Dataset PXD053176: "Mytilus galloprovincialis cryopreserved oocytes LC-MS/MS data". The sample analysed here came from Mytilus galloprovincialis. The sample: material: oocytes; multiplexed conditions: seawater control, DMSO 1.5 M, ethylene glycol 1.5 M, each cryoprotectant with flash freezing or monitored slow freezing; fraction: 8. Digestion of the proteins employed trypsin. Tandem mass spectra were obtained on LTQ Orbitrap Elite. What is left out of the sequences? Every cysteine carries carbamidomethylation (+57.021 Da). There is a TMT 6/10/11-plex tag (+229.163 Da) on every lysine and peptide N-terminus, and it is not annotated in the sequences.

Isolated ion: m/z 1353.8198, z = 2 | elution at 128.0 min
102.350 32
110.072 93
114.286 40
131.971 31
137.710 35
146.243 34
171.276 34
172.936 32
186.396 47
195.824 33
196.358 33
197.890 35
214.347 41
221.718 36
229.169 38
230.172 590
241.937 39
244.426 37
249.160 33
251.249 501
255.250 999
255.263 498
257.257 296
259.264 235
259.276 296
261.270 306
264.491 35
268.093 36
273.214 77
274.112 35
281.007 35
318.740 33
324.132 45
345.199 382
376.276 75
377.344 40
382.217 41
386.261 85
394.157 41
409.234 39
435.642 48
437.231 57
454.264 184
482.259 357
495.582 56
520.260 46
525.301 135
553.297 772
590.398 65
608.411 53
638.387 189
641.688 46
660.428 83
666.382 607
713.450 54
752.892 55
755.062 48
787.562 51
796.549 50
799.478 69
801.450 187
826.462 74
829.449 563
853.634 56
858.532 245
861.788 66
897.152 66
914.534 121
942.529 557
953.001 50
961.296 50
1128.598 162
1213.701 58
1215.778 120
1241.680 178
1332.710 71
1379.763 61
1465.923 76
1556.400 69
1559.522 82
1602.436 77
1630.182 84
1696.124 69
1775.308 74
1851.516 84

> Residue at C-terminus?
Lysine, symbol K.

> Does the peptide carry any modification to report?
No, there is none to report.

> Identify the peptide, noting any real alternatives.
DHALYLWIHLKPTANVK
Certainty: 99%

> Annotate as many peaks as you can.
376.276 y1, 660.428 y4, 858.532 y6, 1215.778 y7, 1465.923 y9, 345.199 b1, 482.259 b2, 553.297 b3, 666.382 b4, 829.449 b5, 942.529 b6, 1128.598 b7, 1241.680 b8, 454.264 a2, 525.301 a3, 638.387 a4, 801.450 a5, 914.534 a6, 1213.701 a8, 437.231 internal WIH, 608.411 internal HLK, 110.072 imm H, 230.172 intact tag